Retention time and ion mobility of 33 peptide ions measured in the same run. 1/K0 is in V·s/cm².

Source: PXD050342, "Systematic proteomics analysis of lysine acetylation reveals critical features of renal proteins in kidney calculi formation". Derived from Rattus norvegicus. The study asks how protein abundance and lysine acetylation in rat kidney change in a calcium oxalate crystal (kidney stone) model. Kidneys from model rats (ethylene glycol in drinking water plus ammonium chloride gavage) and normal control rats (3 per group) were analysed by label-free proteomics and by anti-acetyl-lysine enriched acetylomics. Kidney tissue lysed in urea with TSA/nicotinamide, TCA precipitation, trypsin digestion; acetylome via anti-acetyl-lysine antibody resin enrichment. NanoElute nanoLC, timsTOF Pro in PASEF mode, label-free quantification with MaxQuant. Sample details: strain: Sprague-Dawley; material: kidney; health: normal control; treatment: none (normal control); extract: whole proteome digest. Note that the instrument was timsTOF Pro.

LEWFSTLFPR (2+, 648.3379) RT 80.5 min; 1/K0 = 0.966
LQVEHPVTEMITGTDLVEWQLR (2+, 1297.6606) RT 78.7 min; 1/K0 = 1.355
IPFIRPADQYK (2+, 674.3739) RT 39.0 min; 1/K0 = 0.983
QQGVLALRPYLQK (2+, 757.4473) RT 47.1 min; 1/K0 = 1.092
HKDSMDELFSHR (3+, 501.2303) RT 22.2 min; 1/K0 = 0.807
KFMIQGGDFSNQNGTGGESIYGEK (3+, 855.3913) RT 47.4 min; 1/K0 = 0.955
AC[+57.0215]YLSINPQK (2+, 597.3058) RT 33.5 min; 1/K0 = 0.939
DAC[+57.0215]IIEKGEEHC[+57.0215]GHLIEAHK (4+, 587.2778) RT 20.7 min; 1/K0 = 0.863
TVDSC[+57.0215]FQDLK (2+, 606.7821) RT 31.6 min; 1/K0 = 0.934
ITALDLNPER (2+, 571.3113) RT 43.0 min; 1/K0 = 0.902
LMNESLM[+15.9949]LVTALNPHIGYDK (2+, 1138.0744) RT 75.3 min; 1/K0 = 1.342
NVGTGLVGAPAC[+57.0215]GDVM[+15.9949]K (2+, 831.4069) RT 33.4 min; 1/K0 = 1.074
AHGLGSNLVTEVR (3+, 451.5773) RT 30.4 min; 1/K0 = 0.794
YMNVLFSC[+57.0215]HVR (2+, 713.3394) RT 46.2 min; 1/K0 = 1.040
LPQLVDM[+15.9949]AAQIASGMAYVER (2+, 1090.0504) RT 80.3 min; 1/K0 = 1.269
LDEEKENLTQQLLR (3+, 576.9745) RT 43.0 min; 1/K0 = 0.824
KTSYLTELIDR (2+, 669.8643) RT 49.1 min; 1/K0 = 0.998
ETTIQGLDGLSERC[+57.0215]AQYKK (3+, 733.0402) RT 34.2 min; 1/K0 = 0.979
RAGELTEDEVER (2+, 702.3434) RT 12.5 min; 1/K0 = 1.000
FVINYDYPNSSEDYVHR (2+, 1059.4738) RT 50.8 min; 1/K0 = 1.257
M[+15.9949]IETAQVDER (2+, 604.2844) RT 13.4 min; 1/K0 = 0.924
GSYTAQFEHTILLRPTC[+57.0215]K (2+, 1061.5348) RT 48.0 min; 1/K0 = 1.311
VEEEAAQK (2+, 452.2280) RT 7.3 min; 1/K0 = 0.804
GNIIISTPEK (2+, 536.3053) RT 29.6 min; 1/K0 = 0.891
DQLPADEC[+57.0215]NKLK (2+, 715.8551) RT 16.0 min; 1/K0 = 1.022
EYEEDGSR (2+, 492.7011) RT 6.6 min; 1/K0 = 0.869
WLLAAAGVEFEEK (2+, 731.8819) RT 74.8 min; 1/K0 = 1.038
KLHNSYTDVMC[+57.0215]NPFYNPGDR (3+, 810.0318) RT 49.7 min; 1/K0 = 0.964
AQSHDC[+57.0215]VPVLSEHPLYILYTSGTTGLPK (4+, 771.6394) RT 75.1 min; 1/K0 = 0.916
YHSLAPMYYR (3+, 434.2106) RT 31.3 min; 1/K0 = 0.777
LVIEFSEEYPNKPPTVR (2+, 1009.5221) RT 55.7 min; 1/K0 = 1.249
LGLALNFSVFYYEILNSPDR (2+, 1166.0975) RT 86.3 min; 1/K0 = 1.301
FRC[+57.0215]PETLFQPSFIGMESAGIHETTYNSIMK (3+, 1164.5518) RT 77.1 min; 1/K0 = 1.168